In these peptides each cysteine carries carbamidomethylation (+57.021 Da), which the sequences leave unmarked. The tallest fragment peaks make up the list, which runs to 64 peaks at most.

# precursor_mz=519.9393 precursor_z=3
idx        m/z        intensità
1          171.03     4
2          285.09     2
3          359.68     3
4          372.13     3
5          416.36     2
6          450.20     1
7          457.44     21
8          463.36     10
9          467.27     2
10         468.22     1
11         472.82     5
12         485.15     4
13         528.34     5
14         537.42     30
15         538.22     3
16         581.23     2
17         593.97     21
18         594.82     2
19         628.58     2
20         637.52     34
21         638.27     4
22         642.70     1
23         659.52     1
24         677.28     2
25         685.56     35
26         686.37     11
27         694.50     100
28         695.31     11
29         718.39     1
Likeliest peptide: GLNSIEIIHEYNR
Reliability: almost certain, 99%
Lower-ranked matches: none in contention
Formula: C68H108N20O22; Calculated mass: 1556.7947 Da; Precursor error: +0.9 ppm; Intensity explained: 80%; Bonds covered: 7 of 12; Source protein: Uncharacterized protein (mhp537, Q600B9); Protein positions: 230-242; Organism: Mesomycoplasma hyopneumoniae; Residues the ladder does not order: G1-L2, E10-R13
Fragment matches:
b2: 171.03
b3: 285.09
y5 2+: 359.68
b4: 372.13
y11 3+: 463.36
y7 2+: 472.82
b5: 485.15
y8-H2O 2+: 528.34
y8 2+: 537.42
y4: 581.23
y9 2+: 593.97
y10 2+: 637.52
y11-H2O 2+: 685.56
y11 2+: 694.50

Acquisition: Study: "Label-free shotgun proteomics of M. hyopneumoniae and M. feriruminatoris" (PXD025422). Species listed for the study: Mesomycoplasma hyopneumoniae 232 and Mycoplasma feriruminatoris. Whole-proteome label-free shotgun comparison of a slow-growing mycoplasma (M. hyopneumoniae) and a fast-growing one (M. feriruminatoris) to study proteome features linked to growth rate. Cells of each species were grown in their own medium, lysed with urea or SDS buffer, with two biological replicates per condition and species. Sample conditions: strain: 232; material: cells; medium: Hayflick medium without glucose with 0.5% sodium pyruvate; time: 48 h growth. Proteins were cut into peptides with trypsin. Fragmentation was carried out by CID, with LTQ Orbitrap Velos as the instrument. Fragments were measured at unit resolution, so match them within 0.5 m/z.